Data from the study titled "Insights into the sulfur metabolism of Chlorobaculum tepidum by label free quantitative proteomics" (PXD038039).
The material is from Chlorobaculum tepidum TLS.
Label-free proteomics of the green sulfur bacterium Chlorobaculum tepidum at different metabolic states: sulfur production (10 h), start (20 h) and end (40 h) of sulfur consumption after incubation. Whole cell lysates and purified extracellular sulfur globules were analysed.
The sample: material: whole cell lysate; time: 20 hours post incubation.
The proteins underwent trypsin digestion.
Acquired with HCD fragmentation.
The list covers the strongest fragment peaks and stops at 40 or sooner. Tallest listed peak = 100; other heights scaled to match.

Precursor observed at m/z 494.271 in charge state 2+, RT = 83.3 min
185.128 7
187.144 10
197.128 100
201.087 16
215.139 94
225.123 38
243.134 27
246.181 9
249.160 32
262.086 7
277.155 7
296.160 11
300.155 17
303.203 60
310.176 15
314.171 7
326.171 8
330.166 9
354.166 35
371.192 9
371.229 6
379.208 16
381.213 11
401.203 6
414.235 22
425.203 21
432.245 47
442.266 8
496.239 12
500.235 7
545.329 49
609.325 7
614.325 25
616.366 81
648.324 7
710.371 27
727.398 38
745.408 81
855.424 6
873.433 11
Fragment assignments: 246.181 -> y2 +VK, 303.203 -> y3 +G, 432.245 -> y4 +E, 545.329 -> y5 +L, 616.366 -> y6 +A, 745.408 -> y7 +E, 243.134 -> b2 +EL, 414.235 -> y4-H2O, 727.398 -> y7-H2O, 225.123 -> b2-H2O, 354.166 -> b3-H2O, 425.203 -> b4-H2O, 215.139 -> a2, 185.128 -> internal AL, 201.087 -> internal EA, 296.160 -> internal LEA-H2O, 300.155 -> internal LEG, 314.171 -> internal LEA, 371.192 -> internal ALEG
Peptide call: ELEALEGVK
Match confidence: very high
PTMs: none
Elemental formula: C43H74N10O16
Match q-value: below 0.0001
Species: Chlorobaculum tepidum
Order not fixed by the main ion series: E1-L2, V8-K9
Likely interfering peptide: LYTIDAYK/2 at m/z 493.76, with 277.155 -> b2, 310.176 -> y2, 381.213 -> y3, 496.239 -> y4, 609.325 -> y5, 710.371 -> y6, 873.433 -> y7